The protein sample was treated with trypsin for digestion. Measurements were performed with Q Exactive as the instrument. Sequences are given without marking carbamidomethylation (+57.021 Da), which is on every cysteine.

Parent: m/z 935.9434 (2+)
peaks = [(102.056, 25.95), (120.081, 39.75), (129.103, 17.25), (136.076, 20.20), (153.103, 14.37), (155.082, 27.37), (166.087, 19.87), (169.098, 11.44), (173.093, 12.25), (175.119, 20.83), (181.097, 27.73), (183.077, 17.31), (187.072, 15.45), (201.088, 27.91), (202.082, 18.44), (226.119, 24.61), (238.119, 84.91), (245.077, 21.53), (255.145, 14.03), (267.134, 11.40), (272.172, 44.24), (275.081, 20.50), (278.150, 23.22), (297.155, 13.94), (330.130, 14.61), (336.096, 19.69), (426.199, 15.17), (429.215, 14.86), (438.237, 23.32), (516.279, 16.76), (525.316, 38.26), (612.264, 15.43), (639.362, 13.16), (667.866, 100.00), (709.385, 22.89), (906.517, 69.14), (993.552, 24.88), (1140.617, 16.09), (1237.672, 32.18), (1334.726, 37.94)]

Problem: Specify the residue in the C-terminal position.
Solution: Residue: arginine (R).

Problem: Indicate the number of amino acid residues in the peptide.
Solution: Residue count: 18.

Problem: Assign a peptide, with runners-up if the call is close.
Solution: SNPGT(+79.97)PPFSPGLNPGVPR
Probability: 0.98

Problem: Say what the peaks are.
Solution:
* 175.12 = y1
* 272.17 = y2
* 525.32 = y5
* 639.36 = y6
* 906.52 = y9
* 993.55 = y10
* 1140.62 = y11
* 1237.67 = y12
* 1334.73 = y13
* 667.87 = y13++
* 202.08 = b2
* 255.15 = y2-NH3
* 709.39 = y14-H3PO4++
* 155.08 = internal PG
* 336.10 = internal PGT(+79.97)
* 429.22 = internal PPFS
* 120.08 = F immonium